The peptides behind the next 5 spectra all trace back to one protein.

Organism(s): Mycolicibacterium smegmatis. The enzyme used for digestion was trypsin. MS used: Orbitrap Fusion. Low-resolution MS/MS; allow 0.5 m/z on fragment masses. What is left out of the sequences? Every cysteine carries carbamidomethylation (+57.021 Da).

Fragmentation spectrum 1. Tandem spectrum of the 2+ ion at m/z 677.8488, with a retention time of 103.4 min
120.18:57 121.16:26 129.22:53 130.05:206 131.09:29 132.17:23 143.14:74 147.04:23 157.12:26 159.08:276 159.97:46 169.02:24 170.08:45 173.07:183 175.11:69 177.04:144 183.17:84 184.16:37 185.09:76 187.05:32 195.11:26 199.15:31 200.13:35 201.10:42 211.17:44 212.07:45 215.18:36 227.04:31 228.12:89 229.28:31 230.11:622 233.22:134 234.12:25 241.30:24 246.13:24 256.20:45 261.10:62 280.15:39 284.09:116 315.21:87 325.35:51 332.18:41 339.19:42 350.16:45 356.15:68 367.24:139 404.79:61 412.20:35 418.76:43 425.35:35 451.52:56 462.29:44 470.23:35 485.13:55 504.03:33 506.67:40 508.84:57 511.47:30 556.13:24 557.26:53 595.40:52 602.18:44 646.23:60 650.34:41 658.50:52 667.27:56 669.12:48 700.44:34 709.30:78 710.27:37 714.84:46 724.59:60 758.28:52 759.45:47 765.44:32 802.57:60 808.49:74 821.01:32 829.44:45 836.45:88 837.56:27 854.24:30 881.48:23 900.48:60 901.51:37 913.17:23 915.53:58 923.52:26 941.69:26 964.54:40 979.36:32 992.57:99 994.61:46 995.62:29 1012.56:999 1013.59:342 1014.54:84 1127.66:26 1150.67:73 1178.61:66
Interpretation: DGGLPLRPWWSA [99%]
Fragment ions:
159.08	immonium W
173.07	b2
177.04	y2
212.07	b3-H2O
230.11	b3
315.21	a4
412.20	a5
646.23	y5
915.53	y7
992.57	b9
994.61	y8-H2O
1012.56	y8
1013.59	y8 13C
1150.67	a10
1178.61	b10

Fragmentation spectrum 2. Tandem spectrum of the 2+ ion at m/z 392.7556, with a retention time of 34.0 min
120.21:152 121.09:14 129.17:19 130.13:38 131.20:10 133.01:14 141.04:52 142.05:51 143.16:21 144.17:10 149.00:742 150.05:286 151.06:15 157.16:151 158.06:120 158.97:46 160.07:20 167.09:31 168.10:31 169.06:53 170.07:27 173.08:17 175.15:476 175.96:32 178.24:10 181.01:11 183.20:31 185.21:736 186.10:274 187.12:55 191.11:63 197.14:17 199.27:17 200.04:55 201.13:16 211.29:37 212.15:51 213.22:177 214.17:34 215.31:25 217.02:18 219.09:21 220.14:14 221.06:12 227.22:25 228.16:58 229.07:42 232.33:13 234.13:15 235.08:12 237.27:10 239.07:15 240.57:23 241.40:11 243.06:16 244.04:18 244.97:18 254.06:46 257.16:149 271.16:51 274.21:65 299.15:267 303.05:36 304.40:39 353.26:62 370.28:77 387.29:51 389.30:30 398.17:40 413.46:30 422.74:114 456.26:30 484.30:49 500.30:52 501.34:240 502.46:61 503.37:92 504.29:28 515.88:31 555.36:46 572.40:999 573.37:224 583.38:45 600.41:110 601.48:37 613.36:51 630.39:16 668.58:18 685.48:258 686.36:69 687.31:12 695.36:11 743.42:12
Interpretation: VLANIVR [99%]
Fragment ions:
157.16	y1-H2O
175.15	y1
185.21	a2
213.22	b2
257.16	y2-NH3
274.21	y2
387.29	y3
484.30	y4-NH3
501.34	y4
502.46	y4 13C
555.36	y5-NH3
572.40	y5
573.37	y5 13C
685.48	y6
686.36	y6 13C

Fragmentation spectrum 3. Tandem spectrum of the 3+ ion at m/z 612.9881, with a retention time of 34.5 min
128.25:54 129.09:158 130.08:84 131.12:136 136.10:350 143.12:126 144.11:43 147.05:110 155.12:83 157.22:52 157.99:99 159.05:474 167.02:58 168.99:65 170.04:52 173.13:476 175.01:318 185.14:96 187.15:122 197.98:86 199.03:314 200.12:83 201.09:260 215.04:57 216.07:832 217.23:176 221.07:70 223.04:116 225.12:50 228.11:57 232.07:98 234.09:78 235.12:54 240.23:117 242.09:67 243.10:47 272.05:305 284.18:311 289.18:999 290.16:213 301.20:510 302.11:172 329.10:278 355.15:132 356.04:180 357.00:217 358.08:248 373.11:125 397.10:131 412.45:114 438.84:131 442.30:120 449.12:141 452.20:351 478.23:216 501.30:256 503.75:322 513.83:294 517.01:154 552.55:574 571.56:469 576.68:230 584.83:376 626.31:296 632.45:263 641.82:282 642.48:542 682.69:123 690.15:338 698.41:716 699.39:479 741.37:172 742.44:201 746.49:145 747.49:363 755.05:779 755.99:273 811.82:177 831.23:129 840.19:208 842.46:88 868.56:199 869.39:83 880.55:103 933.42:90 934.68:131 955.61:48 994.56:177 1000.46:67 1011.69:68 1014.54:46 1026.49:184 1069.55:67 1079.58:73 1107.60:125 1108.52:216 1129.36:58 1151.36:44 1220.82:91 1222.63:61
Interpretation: TGGLLLNHCITRPDNR [99%]
Fragment ions:
131.12	a2
159.05	b2
175.01	y1
216.07	b3
289.18	y2
301.20	a4
329.10	b4
442.30	b5
501.30	y4
503.75	y12^3+
584.83	y9^2+
641.82	y10^2+
698.41	y11^2+
741.37	y6-NH3
755.05	y12^2+
840.19	y14^2+
868.56	y15^2+
1014.54	y8-NH3
1079.58	b10

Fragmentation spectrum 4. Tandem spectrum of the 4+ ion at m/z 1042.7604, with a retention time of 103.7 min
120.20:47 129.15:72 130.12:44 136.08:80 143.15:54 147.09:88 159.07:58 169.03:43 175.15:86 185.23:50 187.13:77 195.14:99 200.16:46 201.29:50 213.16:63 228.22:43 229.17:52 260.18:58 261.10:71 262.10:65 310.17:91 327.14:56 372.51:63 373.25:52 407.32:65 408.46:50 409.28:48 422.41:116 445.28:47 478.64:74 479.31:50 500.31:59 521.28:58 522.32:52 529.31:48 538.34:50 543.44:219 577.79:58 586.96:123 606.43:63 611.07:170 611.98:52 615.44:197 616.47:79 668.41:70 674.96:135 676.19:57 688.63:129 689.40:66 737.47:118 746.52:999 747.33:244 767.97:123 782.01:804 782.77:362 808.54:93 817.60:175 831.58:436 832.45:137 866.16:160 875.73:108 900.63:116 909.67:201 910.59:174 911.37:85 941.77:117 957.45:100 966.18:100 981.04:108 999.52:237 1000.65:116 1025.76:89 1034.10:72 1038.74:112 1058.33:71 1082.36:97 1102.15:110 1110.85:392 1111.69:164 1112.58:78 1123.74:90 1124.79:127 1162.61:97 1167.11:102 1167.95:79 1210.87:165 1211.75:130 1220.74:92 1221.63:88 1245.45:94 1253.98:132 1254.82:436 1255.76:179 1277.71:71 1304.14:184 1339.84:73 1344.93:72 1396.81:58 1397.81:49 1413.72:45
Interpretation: HGDYRDVIESGFDAVSSIGLTEHIGVHNYPAYFNFLK [99%]
Fragment ions:
120.20	immonium F
129.15	y1-H2O
136.08	immonium Y
147.09	y1
195.14	b2
260.18	y2
310.17	b3
407.32	y3
422.41	b7^2+
500.31	y8^2+
521.28	y4
543.44	b9^2+
586.96	b10^2+
615.44	b11^2+
668.41	y5
746.52	b13^2+
782.01	b14^2+
831.58	y6
832.45	y6 13C
999.52	y8
1000.65	y8 13C
1025.76	y17^2+
1082.36	y18^2+
1110.85	y19^2+ or b21^2+
1162.61	y9
1167.11	y20^2+
1210.87	y21^2+
1253.98	y22^2+
1413.72	y11

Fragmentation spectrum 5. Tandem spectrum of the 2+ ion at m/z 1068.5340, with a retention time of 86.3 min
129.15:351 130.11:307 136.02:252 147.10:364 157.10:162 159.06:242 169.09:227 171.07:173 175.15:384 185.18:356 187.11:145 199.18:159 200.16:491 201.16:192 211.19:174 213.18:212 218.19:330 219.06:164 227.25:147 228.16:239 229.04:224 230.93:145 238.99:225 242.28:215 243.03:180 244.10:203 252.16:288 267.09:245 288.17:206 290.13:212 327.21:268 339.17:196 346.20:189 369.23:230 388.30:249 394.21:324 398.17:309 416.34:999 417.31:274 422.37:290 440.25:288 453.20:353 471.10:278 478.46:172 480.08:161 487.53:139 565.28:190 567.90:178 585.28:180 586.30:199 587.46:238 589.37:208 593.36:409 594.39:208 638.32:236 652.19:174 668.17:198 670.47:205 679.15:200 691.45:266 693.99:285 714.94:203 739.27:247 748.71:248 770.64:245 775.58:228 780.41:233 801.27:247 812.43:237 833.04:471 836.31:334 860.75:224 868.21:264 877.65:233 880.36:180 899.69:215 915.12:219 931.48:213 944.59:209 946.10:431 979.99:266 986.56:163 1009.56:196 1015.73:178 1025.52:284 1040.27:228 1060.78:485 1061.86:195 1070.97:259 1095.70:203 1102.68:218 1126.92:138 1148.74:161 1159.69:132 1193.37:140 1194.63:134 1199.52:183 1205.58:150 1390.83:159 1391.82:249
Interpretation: NLVEHWDEAVEEVGLPTAK [99%]
Fragment ions:
129.15	y1-H2O
147.10	y1
159.06	immonium W
200.16	a2
211.19	b2-NH3
218.19	y2
228.16	b2
327.21	b3
416.34	y4
417.31	y4 13C
565.28	a5
586.30	y6
593.36	b5
594.39	b5 13C

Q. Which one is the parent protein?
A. Cyclopropane fatty-acyl-phospholipid synthase (MSMEI_6119, I7FML1).

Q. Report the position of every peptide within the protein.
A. VLANIVR (110-116), HGDYRDVIESGFDAVSSIGLTEHIGVHNYPAYFNFLK (262-298), TGGLLLNHCITRPDNR (303-318), NLVEHWDEAVEEVGLPTAK (374-392), DGGLPLRPWWSA (426-437).

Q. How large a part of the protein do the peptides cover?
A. 21%, that is 91 of 437 residues.